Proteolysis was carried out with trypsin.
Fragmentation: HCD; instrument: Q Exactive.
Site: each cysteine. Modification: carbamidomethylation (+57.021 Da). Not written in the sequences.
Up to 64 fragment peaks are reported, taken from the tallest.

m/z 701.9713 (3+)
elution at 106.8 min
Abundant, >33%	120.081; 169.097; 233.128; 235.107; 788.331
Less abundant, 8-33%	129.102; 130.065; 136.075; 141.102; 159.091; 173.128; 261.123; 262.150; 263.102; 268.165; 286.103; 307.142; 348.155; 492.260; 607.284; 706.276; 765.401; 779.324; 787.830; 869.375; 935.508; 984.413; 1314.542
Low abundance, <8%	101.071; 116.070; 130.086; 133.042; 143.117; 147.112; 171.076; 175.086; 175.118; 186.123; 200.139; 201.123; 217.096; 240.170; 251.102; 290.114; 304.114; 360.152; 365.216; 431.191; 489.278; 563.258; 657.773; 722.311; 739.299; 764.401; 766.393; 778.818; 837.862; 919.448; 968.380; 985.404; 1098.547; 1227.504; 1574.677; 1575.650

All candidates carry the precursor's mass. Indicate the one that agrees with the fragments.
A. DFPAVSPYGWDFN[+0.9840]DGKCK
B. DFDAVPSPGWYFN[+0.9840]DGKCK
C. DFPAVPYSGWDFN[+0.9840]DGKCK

Pick C, DFPAVPYSGWDFN[+0.9840]DGKCK. The b and y ion matches total 13 for A, 7 for B and 15 for C.

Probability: 0.99
Ions assigned:
mz,ion
120.081,F immonium
129.102,y(1)-H2O
130.086,y(1)-NH3
133.042,C(cam) immonium
136.075,Y immonium
141.102,internal PA-CO
147.112,y(1)
159.091,W immonium
169.097,internal PA
186.123,internal GK
233.128,internal PY-CO
235.107,a(2)
251.102,internal YS
261.123,internal PY
263.102,b(2)
268.165,internal PAV
290.114,y(2)-NH3
307.142,y(2)
348.155,internal PYS
360.152,b(3)
365.216,internal PAVP
431.191,b(4)
492.260,y(4)
607.284,y(5)
657.773,y(11)²⁺
706.276,internal PYSGWD
722.311,y(6)
739.299,y(12)²⁺
778.818,y(13)-H2O²⁺
779.324,y(13)-NH3²⁺
787.830,y(13)²⁺
788.331,y(13)²⁺ iso1
869.375,y(7)
984.413,y(8)
1227.504,y(10)
1314.542,y(11)